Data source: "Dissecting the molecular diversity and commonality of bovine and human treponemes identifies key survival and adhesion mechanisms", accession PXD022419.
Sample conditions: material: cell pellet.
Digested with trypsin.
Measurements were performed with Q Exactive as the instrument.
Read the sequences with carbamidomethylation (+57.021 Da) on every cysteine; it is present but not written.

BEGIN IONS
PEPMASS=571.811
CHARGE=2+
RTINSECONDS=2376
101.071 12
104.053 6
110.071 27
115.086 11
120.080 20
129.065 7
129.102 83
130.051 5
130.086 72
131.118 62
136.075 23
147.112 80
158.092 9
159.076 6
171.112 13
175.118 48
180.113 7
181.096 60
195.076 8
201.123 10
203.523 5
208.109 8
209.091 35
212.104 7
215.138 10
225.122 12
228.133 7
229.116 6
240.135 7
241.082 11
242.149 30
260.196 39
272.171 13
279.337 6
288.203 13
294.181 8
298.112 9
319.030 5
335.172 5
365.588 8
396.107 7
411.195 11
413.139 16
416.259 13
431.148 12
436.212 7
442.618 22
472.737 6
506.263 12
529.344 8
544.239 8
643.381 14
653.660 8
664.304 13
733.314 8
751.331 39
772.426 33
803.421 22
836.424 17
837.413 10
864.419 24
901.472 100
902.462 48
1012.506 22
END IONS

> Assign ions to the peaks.
y7 = 901.472; y1 = 175.118; y6 = 772.426; b2 = 242.149; y8-NH3 = 1012.506; y5 = 643.381; y2 = 288.203; y3 = 416.259; b2-NH3 = 225.122; Q immonium = 101.071; y8-H2O++ = 506.263; b7-H2O = 837.413; y1-NH3 = 158.092; y4 = 529.344

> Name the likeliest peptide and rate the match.
LQEENIQLR
P(correct): 0.99

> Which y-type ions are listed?
y1, y2, y3, y4, y5, y6 and y7.

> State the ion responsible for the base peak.
The peak at m/z 901.472 is assigned to y7, which represents the last 7 residues (EENIQLR), charge 1+.

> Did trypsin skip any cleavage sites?
No site was missed.

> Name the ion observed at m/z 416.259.
The ion y3 accounts for m/z 416.259: the last 3 residues (QLR), charge 1+.